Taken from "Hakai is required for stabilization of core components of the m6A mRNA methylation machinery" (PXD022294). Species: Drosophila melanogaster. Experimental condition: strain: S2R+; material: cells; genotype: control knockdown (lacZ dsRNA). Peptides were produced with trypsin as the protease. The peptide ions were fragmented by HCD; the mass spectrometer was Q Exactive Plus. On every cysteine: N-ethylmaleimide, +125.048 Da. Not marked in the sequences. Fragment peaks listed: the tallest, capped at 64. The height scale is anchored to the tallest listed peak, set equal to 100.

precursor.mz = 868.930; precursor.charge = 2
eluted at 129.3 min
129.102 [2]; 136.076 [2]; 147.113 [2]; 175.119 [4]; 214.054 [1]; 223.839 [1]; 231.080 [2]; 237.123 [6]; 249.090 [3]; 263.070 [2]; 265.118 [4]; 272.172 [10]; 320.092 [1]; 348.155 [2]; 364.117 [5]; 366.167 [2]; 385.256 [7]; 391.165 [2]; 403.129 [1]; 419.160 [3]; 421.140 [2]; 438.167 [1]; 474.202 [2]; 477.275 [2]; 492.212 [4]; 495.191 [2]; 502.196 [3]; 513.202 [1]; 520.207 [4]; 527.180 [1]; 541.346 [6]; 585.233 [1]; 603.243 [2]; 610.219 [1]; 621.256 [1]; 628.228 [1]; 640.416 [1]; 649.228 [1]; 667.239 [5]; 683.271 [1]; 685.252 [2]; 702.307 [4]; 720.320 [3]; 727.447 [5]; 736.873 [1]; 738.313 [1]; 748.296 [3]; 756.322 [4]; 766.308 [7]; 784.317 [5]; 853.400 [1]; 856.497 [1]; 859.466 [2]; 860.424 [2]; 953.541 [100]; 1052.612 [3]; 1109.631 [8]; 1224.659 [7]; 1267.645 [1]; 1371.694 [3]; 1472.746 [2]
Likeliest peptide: TYTM[+15.9949]DGVPESVGVIPR (0.99)
PTMs: oxidation on M4
Calculated monoisotopic mass: 1735.8451 Da
Intensity explained: 85%
Precursor neutral mass: 1735.845 Da
Order not shown by the fragments: T1-Y2, G12-V13
Fragment annotation: 136.076 is imm(Y); 175.119 is y1; 231.080 is internal TM[+15.9949]-H2O; 237.123 is a2; 249.090 is internal TM[+15.9949]; 263.070 is internal M[+15.9949]D; 265.118 is b2; 272.172 is y2; 320.092 is internal M[+15.9949]DG; 348.155 is b3-H2O; 364.117 is internal TM[+15.9949]D; 366.167 is b3; 385.256 is y3; 419.160 is internal M[+15.9949]DGV; 421.140 is internal TM[+15.9949]DG; 477.275 is y9 2+; 495.191 is b4-H2O; 513.202 is b4; 527.180 is internal YTM[+15.9949]D; 541.346 is y5; 610.219 is b5-H2O; 621.256 is b6-CH4SO; 628.228 is b5; 640.416 is y6; 667.239 is b6-H2O; 685.252 is b6; 720.320 is b7-CH4SO; 727.447 is y7; 736.873 is y14 2+; 756.322 is a7; 766.308 is b7-H2O; 784.317 is b7; 856.497 is y8; 860.424 is precursor-NH3 2+; 953.541 is y9; 1052.612 is y10; 1109.631 is y11; 1224.659 is y12; 1371.694 is y13; 1472.746 is y14